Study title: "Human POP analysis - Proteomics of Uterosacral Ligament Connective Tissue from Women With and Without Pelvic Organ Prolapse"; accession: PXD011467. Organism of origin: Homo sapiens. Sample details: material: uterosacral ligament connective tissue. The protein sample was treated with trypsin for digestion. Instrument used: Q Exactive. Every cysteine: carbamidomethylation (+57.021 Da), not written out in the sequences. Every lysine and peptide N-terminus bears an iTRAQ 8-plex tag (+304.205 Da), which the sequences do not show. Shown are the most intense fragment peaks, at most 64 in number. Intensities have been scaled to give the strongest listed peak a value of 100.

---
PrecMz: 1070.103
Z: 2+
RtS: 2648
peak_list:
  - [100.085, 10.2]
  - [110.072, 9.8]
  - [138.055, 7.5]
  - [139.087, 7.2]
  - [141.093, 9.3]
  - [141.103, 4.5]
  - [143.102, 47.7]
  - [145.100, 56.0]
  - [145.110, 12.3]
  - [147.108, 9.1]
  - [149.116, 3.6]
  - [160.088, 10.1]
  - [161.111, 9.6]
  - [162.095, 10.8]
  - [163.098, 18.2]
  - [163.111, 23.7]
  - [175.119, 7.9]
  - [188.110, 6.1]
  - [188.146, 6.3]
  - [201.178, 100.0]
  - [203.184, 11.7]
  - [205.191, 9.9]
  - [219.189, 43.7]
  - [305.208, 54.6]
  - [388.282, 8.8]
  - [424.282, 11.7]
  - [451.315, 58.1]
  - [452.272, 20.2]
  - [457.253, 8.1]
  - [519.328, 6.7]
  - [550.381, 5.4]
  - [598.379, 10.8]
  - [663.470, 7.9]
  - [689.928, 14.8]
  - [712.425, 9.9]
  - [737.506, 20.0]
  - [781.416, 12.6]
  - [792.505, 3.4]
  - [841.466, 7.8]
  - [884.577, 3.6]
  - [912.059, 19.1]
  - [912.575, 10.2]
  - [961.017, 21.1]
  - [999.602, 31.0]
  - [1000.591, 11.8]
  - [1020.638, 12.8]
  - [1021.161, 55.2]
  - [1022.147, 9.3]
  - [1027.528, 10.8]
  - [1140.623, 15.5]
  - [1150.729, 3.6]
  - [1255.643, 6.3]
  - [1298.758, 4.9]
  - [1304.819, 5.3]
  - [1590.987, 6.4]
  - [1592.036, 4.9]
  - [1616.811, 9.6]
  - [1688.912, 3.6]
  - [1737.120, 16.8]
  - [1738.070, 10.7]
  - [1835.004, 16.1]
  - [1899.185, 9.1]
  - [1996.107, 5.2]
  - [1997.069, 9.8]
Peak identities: 451.315 = y1 +K; 598.379 = y2 +F; 712.425 = y3 +N; 841.466 = y4 +E; 1027.528 = y6 +GE; 1140.623 = y7 +L; 1255.643 = y8 +D; 452.272 = b1 +F; 884.577 = b2 +K; 999.602 = b3 +D; 1298.758 = b6 +LGE; 1688.912 = b9 +ENF; 424.282 = a1
Hits:
1. FKDLGEENFK (90%)
Modifications: only the fixed ones; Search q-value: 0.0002; Protein match: Albumin (ALB, P02768); Protein positions: 35-44; Measured neutral mass: 2138.191 Da; Order not shown by the fragments: G5-E6